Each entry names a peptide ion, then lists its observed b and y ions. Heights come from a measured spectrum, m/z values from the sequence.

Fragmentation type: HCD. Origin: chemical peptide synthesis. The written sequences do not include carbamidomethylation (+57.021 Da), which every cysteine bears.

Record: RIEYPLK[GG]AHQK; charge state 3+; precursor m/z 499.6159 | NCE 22
147.113 (130) [y1]
275.171 (210) [y2]
281.653 (20) [b4^2]
330.179 (310) [b5^2]
363.206 (220) [y5^2]
386.721 (30) [b6^2]
399.235 (200) [b3]
412.230 (210) [y3]
468.275 (330) [y7^2]
483.267 (560) [y4]
507.790 (190) [b7^2]
543.309 (50) [b8^2]
549.806 (110) [y8^2]
562.298 (1000) [b4]
611.838 (590) [b9^2]
670.870 (30) [y10^2]
675.867 (380) [b10^2]
725.405 (560) [y5]
772.435 (290) [b6]
838.489 (90) [y6]
935.542 (40) [y7]

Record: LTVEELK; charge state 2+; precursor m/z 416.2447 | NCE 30
147.113 (210) [y1]
215.139 (290) [b2]
260.197 (360) [y2]
309.179 (20) [y5^2]
359.703 (20) [y6^2]
389.239 (150) [y3]
443.250 (50) [b4]
518.282 (360) [y4]
572.293 (20) [b5]
617.350 (1000) [y5]
718.398 (960) [y6]

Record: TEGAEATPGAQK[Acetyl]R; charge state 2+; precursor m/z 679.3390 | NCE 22
175.119 (20) [y1]
231.098 (70) [b2]
288.119 (40) [b3]
345.224 (10) [y2]
359.156 (80) [b4]
473.283 (30) [y3]
488.199 (100) [b5]
559.236 (100) [b6]
564.294 (90) [y11^2]
601.342 (30) [y5]
628.815 (10) [y12^2]
660.284 (310) [b7]
698.394 (1000) [y6]
799.442 (270) [y7]
870.479 (180) [y8]
885.395 (20) [b10]
999.522 (110) [y9]
1070.559 (10) [y10]
1127.580 (70) [y11]
1183.559 (10) [b12]

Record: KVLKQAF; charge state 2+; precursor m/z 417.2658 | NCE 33
166.086 (1000) [y1]
228.171 (103) [b2]
235.178 (26) [b4^2]
237.123 (205) [y2]
341.255 (256) [b3]
353.218 (26) [y6^2]
365.182 (231) [y3]
493.277 (410) [y4]
597.408 (26) [b5]
606.361 (359) [y5]
668.445 (51) [b6]
705.429 (154) [y6]

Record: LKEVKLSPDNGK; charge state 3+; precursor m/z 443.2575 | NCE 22
147.113 (20) [y1]
242.186 (170) [b2]
265.632 (100) [y5^2]
299.700 (30) [b5^2]
309.148 (60) [y6^2]
318.177 (90) [y3]
356.242 (110) [b6^2]
365.690 (30) [y7^2]
371.229 (50) [b3]
399.758 (130) [b7^2]
429.738 (90) [y8^2]
433.204 (20) [y4]
470.297 (70) [b4]
479.272 (180) [y9^2]
505.798 (80) [b9^2]
530.257 (300) [y5]
543.793 (1000) [y10^2]
562.819 (10) [b10^2]
591.330 (20) [b11^2]
598.392 (70) [b5]
607.841 (460) [y11^2]
617.289 (190) [y6]
711.476 (20) [b6]
730.373 (80) [y7]
798.508 (20) [b7]
858.468 (10) [y8]

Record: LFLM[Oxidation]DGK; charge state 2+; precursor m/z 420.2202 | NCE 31
147.113 (200) [y1]
204.134 (300) [y2]
261.160 (260) [b2]
290.144 (40) [y5^2]
319.161 (370) [y3]
363.678 (40) [y6^2]
466.197 (280) [y4]
579.281 (1000) [y5]
726.349 (560) [y6]

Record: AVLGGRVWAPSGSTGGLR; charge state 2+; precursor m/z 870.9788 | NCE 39
171.113 (630) [b2]
175.119 (760) [y1]
284.197 (100) [b3]
288.203 (50) [y2]
341.218 (60) [b4]
402.246 (120) [y4]
416.220 (60) [y9^2]
554.341 (410) [b6]
590.326 (60) [y6]
647.347 (70) [y7]
653.409 (100) [b7]
734.379 (110) [y8]
785.926 (80) [y16^2]
831.432 (1000) [y9]
839.489 (140) [b8]
902.469 (490) [y10]
910.526 (280) [b9]
1088.548 (600) [y11]
1151.632 (90) [b12]
1187.617 (310) [y12]
1453.755 (100) [b16]

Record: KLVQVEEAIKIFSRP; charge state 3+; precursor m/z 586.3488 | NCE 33
116.071 (105) [y1]
242.186 (211) [b2]
272.172 (35) [y2]
310.182 (35) [y5^2]
341.255 (105) [b3]
359.204 (158) [y3]
374.229 (246) [y6^2]
413.737 (35) [b7^2]
430.771 (53) [y7^2]
466.290 (70) [y8^2]
469.313 (35) [b4]
506.272 (754) [y4]
530.811 (105) [y9^2]
568.382 (70) [b5]
595.332 (105) [y10^2]
619.356 (1000) [y5]
626.387 (53) [b11^2]
644.867 (263) [y11^2]
697.424 (53) [b6]
708.896 (351) [y12^2]
747.451 (597) [y6]
758.430 (737) [y13^2]
814.972 (351) [y14^2]
826.467 (123) [b7]
860.535 (193) [y7]
897.504 (298) [b8]
931.572 (140) [y8]
1010.588 (228) [b9]
1060.615 (105) [y9]
1189.658 (158) [y10]
1288.726 (105) [y11]